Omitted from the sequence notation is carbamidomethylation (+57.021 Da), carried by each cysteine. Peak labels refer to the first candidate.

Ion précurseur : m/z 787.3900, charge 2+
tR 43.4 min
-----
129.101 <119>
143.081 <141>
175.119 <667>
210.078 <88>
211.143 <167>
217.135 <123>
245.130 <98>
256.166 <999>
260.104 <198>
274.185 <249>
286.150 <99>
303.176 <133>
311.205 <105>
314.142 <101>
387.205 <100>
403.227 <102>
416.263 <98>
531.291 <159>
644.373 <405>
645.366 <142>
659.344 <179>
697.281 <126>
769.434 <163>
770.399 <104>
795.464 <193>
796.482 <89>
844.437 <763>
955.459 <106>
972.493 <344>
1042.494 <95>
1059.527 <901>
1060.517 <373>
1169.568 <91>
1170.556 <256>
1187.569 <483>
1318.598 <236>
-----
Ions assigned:
175.119,y1 +R
274.185,y2 +V
403.227,y3 +E
531.291,y4 +Q
659.344,y5 +Q
844.437,y7 +GQ
972.493,y8 +Q
1059.527,y9 +S
1187.569,y10 +Q
1318.598,y11 +M
143.081,b2 +AA
256.166,b3 +L
387.205,b4 +M
955.459,y8-NH3
1042.494,y9-NH3
1169.568,y10-H2O
1170.556,y10-NH3
217.135,int LM-CO
245.130,int LM
260.104,int MQ
Peptide: AALMQSQGQQQEVR - 99%
PTMs: none; Molecular formula: C63H108N22O23S; Precursor error: -1.5 ppm; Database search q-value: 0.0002; Source protein: Nuclear mitotic apparatus protein 1 (Numa1, F1LW91); Location: 973-986; Observed mass: 1572.765 Da; Order taken from the database: G8-Q9

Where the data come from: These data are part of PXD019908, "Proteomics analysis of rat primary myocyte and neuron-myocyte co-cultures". Sample: Rattus norvegicus. Sample conditions: material: neonatal cardiomyocyte and sympathetic neuron co-culture cells; treatment: co-culture with sympathetic stellate neurons. Protease used: trypsin. Spectra were acquired on Q Exactive.